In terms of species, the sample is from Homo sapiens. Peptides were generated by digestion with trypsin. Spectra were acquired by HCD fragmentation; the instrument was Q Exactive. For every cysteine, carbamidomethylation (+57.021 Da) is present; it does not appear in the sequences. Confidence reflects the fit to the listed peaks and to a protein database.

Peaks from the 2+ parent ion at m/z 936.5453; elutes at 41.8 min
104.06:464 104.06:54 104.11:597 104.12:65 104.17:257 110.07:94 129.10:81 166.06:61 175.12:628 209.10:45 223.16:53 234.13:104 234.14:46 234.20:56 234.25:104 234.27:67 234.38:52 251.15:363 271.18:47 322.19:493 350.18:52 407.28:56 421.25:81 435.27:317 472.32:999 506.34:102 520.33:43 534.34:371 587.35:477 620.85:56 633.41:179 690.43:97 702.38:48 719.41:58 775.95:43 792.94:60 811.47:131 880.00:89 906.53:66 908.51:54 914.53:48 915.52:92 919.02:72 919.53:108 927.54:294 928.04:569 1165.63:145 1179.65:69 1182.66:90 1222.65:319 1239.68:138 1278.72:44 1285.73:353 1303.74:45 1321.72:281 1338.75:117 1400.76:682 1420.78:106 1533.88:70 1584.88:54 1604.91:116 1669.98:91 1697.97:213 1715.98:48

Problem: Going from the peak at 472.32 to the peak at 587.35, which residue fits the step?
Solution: The difference is 115.03, which corresponds to aspartate (D), residue mass 115.03.

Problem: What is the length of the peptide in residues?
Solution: 18 residues in total.

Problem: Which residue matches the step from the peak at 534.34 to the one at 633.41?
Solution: Taking the difference yields 99.07, in agreement with valine (V), residue mass 99.07.

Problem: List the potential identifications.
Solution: LHALVVGPGLGRDDALLR
Confidence in the match: 99%
Other contenders: none

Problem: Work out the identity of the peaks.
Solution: {"110.07": "imm(H)", "175.12": "y1", "209.10": "int. HA", "223.16": "a2", "251.15": "b2", "271.18": "y2-17", "322.19": "b3", "407.28": "a4", "421.25": "int. HALV", "435.27": "b4", "472.32": "y4", "506.34": "a5", "534.34": "b5", "587.35": "y5", "633.41": "b6", "690.43": "b7", "702.38": "y6", "719.41": "y14(2+)", "775.95": "y15(2+)", "792.94": "b16(2+)", "811.47": "y16(2+)", "880.00": "y17(2+)", "927.54": "parent-18(2+)", "928.04": "parent-17(2+)", "1165.63": "y11-17", "1182.66": "y11", "1222.65": "y12-17", "1239.68": "y12", "1285.73": "b13", "1321.72": "y13-17", "1338.75": "y13", "1400.76": "b14", "1420.78": "y14-17", "1533.88": "y15-17", "1584.88": "b16", "1604.91": "y16-17", "1669.98": "a17", "1697.97": "b17"}

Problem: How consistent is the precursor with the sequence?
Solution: Calc. m/z 936.5443, error +1.0 ppm.

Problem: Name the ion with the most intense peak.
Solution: m/z 472.32 is y4: the last 4 residues (ALLR), charge 1+.